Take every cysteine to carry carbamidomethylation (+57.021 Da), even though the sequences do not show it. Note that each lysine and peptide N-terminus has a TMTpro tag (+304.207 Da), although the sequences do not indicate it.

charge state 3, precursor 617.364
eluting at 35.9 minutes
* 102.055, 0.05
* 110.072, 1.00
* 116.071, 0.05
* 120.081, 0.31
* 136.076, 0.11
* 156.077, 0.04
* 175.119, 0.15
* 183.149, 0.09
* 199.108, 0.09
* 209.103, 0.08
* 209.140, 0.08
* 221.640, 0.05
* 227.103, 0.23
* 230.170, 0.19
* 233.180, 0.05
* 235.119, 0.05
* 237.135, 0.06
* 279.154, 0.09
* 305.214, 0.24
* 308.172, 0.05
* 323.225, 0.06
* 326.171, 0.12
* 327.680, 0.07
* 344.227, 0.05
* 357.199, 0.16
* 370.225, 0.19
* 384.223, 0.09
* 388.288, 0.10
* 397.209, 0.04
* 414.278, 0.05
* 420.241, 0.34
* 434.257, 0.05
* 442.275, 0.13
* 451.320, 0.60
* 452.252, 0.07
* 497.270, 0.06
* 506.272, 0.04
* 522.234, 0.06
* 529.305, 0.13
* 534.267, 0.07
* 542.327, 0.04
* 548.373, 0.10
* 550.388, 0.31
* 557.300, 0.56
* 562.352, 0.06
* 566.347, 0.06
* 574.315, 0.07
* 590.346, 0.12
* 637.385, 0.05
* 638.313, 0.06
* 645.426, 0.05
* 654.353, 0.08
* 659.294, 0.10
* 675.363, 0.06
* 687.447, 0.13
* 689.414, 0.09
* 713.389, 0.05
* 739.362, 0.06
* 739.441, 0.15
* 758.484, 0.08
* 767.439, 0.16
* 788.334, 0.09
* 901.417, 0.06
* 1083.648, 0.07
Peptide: DHPLPEVAHVK
Estimated confidence: firm
Chemical formula: C72[13C]14H138N18[15N]4O22 | Matched intensity: 63% | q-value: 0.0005 | Organism: Homo sapiens | Order not fixed by the main ion series: P5-E6
Marked peaks:
ion	m/z
y1	451.320
y2	550.388
y3	687.447
y3^2	344.227
y4	758.484
y7	1083.648
y7^2	542.327
b1	420.241
b2	557.300
b2^2	279.154
b3	654.353
b3^2	327.680
b4	767.439
b4^2	384.223
b6^2	497.270
a2	529.305
a4	739.441
internal PE-CO	199.108
internal AH	209.103
internal HV-CO	209.140
internal PE	227.103
internal HP	235.119
internal HV	237.135
internal VAH	308.172
internal PEV	326.171
internal PEVA	397.209
internal PEVAH	534.267
E immonium	102.055
H immonium	110.072
tag ion	305.214

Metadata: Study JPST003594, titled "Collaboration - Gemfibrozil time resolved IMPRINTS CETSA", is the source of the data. Biological source: Homo sapiens. Experimental condition: strain: PC3; fraction: 8. Digestion: trypsin. Which instrument and fragmentation? Q Exactive and HCD.